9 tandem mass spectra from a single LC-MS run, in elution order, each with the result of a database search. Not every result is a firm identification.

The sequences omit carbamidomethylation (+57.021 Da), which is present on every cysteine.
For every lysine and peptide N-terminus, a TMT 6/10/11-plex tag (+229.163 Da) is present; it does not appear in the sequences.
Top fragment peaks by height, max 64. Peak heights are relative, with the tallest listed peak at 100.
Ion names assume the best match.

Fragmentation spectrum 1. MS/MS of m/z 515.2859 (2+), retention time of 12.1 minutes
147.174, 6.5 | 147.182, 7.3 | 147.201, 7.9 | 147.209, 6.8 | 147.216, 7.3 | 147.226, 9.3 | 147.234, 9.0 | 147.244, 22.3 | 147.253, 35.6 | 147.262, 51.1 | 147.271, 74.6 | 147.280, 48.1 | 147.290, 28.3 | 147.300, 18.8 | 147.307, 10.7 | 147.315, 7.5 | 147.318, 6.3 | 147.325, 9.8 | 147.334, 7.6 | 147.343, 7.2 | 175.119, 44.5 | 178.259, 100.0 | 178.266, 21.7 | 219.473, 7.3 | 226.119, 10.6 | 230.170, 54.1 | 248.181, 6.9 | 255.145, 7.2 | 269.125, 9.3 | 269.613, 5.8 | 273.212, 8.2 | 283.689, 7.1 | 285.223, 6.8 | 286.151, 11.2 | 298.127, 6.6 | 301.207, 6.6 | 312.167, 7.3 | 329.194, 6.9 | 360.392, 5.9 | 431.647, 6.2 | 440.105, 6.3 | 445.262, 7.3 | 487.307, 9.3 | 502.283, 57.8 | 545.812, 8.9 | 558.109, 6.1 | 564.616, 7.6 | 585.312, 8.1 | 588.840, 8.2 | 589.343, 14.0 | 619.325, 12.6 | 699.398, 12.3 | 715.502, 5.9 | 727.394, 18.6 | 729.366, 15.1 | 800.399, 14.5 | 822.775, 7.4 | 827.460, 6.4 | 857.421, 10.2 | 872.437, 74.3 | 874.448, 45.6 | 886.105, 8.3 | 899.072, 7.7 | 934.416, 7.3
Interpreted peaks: no ion series assigned
Proposed peptides: no peptide assigned

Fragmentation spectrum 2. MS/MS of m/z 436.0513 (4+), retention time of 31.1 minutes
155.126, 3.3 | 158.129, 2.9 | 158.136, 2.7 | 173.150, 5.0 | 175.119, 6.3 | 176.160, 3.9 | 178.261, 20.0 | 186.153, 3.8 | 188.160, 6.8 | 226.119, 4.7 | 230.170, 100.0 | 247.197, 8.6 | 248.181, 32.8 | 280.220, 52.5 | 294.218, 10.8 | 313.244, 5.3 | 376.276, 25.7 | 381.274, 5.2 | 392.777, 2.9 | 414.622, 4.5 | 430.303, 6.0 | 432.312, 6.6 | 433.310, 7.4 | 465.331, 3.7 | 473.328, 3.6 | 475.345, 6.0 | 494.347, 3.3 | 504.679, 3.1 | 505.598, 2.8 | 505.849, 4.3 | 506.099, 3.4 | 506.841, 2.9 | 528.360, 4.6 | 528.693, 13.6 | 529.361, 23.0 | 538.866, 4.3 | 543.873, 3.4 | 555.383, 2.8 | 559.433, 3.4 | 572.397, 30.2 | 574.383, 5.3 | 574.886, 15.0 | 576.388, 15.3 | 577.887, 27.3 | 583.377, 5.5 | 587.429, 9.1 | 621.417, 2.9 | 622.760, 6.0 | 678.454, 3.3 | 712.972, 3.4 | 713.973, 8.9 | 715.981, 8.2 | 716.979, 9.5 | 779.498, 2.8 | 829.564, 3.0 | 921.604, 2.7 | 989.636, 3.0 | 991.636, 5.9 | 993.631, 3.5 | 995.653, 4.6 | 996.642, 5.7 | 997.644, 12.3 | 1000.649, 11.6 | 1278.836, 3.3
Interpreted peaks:
| m/z | ion |
|---|---|
| 230.17 | whole tag |
| 572.40 | y3+ |
| 577.89 | y6++ |
| 376.28 | y1+ |
| 529.36 | y5++ |
| 294.22 | b1++ |
| 587.43 | b1+ |
| 475.35 | y2+ |
| 583.38 | int PQK |
| 465.33 | y4++ |
| 559.43 | a1+ |
| 779.50 | int PQKPV |
Proposed peptides:
  KPQKPVK, probability 95%
Mods: only the fixed ones
Precursor mass error: -2.1 ppm
Intensity explained: 40%
Cleavages seen: 6 of 6

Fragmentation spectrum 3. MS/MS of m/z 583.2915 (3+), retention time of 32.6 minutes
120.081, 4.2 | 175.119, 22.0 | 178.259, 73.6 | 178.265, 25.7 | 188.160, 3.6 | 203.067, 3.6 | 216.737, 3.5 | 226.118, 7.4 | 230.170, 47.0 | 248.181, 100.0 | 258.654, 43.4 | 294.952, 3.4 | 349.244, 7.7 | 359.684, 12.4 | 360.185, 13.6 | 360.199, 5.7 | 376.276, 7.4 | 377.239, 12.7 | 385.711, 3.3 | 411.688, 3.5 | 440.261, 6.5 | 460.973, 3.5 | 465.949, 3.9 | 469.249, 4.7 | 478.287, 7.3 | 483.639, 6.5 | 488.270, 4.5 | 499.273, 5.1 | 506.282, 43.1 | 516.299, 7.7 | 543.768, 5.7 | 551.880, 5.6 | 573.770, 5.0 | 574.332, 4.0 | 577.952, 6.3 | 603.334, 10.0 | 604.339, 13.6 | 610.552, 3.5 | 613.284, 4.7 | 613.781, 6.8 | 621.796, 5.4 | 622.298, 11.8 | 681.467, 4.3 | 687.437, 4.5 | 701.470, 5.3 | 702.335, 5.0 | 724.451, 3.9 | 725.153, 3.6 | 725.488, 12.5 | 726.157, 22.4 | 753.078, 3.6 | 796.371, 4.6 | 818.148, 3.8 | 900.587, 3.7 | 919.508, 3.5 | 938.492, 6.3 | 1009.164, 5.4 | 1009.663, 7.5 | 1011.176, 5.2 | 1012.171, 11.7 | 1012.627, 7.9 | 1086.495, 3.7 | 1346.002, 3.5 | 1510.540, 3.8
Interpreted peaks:
| m/z | ion |
|---|---|
| 230.17 | whole tag |
| 258.65 | y4++ |
| 506.28 | b2+ |
| 175.12 | y1+ |
| 377.24 | b1+ |
| 359.68 | y6++ |
| 603.33 | b3+ |
| 516.30 | y4+ |
| 349.24 | a1+ |
| 478.29 | a2+ |
| 613.78 | y11-NH3++ isotope |
| 621.80 | y11++ |
| 499.27 | y4-NH3+ |
| 613.28 | y11-NH3++ |
| 488.27 | b2-H2O+ |
| 120.08 | immonium F |
Proposed peptides:
  FEPPQSDSDGQRR, probability 70%

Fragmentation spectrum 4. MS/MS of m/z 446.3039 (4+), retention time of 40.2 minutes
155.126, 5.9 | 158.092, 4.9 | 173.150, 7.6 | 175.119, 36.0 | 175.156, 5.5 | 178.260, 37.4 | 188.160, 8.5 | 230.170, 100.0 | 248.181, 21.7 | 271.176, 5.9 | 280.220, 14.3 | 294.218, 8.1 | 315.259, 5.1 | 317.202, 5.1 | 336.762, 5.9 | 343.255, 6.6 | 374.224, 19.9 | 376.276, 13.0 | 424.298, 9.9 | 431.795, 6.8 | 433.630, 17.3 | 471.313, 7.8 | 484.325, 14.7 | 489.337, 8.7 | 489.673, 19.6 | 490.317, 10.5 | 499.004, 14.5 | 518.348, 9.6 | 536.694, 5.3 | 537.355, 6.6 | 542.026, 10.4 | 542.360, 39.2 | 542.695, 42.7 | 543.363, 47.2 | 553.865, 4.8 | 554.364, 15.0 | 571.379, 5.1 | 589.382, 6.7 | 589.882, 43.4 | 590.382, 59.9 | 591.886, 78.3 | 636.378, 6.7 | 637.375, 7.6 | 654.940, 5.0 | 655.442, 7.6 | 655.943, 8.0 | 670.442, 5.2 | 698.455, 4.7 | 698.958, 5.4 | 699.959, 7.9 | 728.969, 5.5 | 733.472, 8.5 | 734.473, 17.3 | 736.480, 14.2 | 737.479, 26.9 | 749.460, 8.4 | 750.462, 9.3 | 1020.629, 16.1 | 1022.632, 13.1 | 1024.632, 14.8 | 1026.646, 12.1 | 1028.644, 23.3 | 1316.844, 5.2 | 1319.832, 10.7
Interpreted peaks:
| m/z | ion |
|---|---|
| 230.17 | whole tag |
| 175.12 | y1+ |
| 374.22 | b2+ |
| 433.63 | b6+++ |
| 484.33 | y4+ |
| 499.00 | b8+++ |
| 489.34 | y9+++ |
| 471.31 | b5++ |
| 271.18 | y2-NH3+ |
| 536.69 | b9+++ |
| 317.20 | b1+ |
| 158.09 | y1-NH3+ |
Proposed peptides:
  SGPIKKPVLR, probability 90%
Mods: only the fixed ones
Precursor mass error: +0.3 ppm
Intensity explained: 23%
Cleavages seen: 6 of 9

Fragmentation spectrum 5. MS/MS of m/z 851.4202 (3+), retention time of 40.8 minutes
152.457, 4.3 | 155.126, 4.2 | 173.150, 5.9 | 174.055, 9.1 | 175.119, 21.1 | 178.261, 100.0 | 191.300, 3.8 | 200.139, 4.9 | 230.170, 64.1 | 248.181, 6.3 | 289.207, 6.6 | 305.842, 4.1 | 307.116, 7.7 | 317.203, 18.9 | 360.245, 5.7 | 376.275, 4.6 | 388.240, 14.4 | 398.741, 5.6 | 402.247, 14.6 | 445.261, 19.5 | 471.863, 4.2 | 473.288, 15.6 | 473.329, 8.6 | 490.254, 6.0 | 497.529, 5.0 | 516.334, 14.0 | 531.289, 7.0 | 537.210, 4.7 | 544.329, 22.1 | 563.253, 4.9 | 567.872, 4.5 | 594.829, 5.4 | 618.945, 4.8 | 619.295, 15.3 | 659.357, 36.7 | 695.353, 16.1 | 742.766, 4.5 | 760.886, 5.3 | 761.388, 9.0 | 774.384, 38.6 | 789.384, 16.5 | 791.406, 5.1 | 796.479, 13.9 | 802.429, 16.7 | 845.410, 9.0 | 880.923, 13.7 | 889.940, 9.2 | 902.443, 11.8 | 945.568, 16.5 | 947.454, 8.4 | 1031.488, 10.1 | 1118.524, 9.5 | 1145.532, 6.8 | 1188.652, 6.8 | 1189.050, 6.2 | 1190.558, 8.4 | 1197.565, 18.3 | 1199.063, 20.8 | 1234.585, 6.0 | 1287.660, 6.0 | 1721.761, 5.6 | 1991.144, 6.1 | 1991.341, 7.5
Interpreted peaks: no ion series assigned
Proposed peptides: unassigned

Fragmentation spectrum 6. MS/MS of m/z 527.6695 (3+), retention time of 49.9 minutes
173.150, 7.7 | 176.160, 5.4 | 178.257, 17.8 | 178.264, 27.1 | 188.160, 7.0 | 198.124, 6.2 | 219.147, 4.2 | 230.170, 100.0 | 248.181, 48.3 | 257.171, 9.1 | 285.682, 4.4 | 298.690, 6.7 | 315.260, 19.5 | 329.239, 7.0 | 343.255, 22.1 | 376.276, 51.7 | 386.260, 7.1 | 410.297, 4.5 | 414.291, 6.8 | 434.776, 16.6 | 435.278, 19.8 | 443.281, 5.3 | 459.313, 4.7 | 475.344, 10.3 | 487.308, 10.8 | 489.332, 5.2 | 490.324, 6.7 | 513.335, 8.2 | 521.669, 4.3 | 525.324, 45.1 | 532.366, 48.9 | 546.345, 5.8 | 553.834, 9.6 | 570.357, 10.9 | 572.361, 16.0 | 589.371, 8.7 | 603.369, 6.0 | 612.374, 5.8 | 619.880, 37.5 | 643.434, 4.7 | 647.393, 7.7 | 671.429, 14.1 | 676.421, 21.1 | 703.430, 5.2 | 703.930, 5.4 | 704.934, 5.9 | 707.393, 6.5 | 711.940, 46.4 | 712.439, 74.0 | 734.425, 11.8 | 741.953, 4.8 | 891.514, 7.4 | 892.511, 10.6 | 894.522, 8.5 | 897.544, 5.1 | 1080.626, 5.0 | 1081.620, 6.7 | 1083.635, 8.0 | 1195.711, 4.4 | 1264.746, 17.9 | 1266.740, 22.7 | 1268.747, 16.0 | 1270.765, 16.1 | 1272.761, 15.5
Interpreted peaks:
| m/z | ion |
|---|---|
| 230.17 | whole tag |
| 376.28 | y1+ |
| 532.37 | y3+ |
| 525.32 | b5++ |
| 619.88 | y7++ |
| 343.26 | b1+ |
| 315.26 | a1+ |
| 734.43 | y5+ |
| 475.34 | y2+ |
| 553.83 | b6++ |
| 647.39 | y4+ |
| 490.32 | b2+ |
| 707.39 | int FKSD |
| 603.37 | b7++ |
| 546.35 | y6++ |
| 521.67 | prec-H2O+++ |
Proposed peptides:
  IFKSDGVK, probability 98%
Mods: only the fixed ones
Precursor mass error: -2.5 ppm
Intensity explained: 39%
Cleavages seen: 7 of 7

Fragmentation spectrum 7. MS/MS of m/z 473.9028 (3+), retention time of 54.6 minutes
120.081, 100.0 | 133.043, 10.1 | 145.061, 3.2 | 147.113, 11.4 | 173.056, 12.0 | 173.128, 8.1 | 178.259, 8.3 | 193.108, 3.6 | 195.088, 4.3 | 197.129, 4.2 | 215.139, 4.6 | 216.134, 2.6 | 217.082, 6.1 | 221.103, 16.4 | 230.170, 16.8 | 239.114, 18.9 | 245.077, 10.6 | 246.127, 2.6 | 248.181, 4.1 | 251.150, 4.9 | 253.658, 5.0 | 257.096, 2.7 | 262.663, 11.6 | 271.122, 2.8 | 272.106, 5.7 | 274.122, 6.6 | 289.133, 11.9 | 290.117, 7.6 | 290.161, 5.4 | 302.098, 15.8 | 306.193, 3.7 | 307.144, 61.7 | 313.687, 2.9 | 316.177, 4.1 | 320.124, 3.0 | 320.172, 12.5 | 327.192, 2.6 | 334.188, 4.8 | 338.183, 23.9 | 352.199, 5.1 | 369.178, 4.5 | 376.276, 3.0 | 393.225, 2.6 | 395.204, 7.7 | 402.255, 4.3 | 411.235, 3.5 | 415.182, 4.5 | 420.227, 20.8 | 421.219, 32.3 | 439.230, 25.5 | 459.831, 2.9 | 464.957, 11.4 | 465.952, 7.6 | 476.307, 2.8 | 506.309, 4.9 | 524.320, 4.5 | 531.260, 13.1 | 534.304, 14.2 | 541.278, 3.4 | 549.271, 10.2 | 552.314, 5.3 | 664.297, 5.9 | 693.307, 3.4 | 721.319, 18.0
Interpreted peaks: no ion series assigned
Proposed peptides: no reliable match

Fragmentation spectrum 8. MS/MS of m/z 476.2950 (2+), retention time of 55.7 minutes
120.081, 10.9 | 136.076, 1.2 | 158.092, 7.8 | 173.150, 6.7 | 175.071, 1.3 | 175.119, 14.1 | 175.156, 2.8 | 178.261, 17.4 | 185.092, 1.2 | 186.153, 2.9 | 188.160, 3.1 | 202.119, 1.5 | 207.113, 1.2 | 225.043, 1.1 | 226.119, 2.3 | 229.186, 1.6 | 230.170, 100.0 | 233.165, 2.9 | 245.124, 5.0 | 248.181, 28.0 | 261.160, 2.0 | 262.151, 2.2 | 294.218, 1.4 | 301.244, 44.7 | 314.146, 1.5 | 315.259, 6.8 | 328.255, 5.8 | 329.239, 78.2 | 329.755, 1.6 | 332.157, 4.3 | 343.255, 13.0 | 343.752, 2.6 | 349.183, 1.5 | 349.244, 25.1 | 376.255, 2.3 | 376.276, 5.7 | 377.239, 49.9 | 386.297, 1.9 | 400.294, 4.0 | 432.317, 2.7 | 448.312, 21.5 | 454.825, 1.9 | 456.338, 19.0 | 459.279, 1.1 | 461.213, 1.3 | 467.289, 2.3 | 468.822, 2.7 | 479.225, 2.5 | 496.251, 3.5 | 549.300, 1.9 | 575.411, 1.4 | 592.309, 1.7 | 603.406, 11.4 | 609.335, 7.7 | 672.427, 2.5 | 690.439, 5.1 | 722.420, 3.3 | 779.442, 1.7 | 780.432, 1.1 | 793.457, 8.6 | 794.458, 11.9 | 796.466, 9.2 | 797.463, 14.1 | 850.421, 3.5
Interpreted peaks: no ion series assigned
Proposed peptides: none found

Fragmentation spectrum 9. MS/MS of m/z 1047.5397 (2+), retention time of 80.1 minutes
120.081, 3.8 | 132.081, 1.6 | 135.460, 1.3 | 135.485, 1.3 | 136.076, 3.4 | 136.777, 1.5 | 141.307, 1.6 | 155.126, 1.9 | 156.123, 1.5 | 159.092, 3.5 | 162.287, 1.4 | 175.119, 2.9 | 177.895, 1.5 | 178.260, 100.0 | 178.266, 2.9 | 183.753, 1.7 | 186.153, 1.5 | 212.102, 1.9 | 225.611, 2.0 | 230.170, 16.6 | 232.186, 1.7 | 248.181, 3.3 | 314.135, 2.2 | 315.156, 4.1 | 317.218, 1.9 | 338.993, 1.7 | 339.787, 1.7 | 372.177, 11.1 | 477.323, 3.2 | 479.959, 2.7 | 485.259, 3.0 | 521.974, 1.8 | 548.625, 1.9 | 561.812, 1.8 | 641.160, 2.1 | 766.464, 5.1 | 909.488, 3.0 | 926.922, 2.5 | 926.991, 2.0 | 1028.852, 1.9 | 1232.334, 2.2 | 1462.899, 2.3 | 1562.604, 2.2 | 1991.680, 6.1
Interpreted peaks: no ion series assigned
Proposed peptides: not identified

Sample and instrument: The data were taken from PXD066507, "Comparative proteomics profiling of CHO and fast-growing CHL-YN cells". Sample organism: Cricetulus griseus. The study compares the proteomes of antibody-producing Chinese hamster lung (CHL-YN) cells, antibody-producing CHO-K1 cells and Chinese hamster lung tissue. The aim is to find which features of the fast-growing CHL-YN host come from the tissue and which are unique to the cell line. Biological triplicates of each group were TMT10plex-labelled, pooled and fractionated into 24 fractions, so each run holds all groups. Conditions of this sample: tmt channels: CHO-K1-IgG cells, CHL-YN-IgG cells, lung tissue (triplicates); fraction: 23. Peptides were produced with trypsin as the protease. MS instrument: Orbitrap Fusion Lumos | fragmentation: HCD.